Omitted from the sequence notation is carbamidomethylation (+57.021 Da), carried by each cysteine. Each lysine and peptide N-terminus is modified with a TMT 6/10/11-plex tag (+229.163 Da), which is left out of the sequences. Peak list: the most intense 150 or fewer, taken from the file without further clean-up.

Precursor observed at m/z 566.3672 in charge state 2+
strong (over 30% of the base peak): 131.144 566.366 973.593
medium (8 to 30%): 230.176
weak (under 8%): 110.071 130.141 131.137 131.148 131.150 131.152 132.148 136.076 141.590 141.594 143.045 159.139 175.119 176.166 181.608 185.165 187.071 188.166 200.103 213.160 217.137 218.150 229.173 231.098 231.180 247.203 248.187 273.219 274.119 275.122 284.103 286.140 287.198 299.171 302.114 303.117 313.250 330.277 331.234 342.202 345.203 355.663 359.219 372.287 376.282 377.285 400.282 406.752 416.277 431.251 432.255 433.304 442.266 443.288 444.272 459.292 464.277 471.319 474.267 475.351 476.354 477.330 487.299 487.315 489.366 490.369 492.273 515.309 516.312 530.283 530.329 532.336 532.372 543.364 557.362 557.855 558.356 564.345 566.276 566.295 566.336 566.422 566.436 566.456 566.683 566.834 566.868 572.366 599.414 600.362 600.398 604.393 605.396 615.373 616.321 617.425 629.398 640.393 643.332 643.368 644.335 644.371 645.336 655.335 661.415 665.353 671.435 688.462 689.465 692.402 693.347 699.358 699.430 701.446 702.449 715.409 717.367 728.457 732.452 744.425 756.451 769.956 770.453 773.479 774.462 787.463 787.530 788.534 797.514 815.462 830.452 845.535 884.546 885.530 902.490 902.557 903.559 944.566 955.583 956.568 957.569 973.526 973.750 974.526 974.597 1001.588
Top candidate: GLAEVGK - leaning
Measured neutral mass: 1130.720 Da
Peak assignments: 130.141: reporter; 131.137: reporter; 131.144: reporter; 131.148: reporter; 131.150: reporter; 287.198: b1; 372.287: a2; 376.282: y1; 377.285: y1 isotope; 400.282: b2; 416.277: y2-NH3; 433.304: y2; 471.319: b3; 532.372: y3; 557.362: precursor-H2O 2+; 557.855: precursor-NH3 2+; 558.356: precursor-NH3 2+ isotope; 566.366: precursor 2+; 572.366: a4; 600.362: b4; 661.415: y4; 671.435: a5; 699.430: b5; 728.457: a6; 732.452: y5; 756.451: b6; 845.535: y6

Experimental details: Source species: Escherichia coli. Experimental condition: strain: DH5-alpha; material: cell lysate digest; medium: LB broth. Proteins were subjected to digestion with trypsin. Fragment spectra were generated by HCD and measured on Orbitrap Fusion.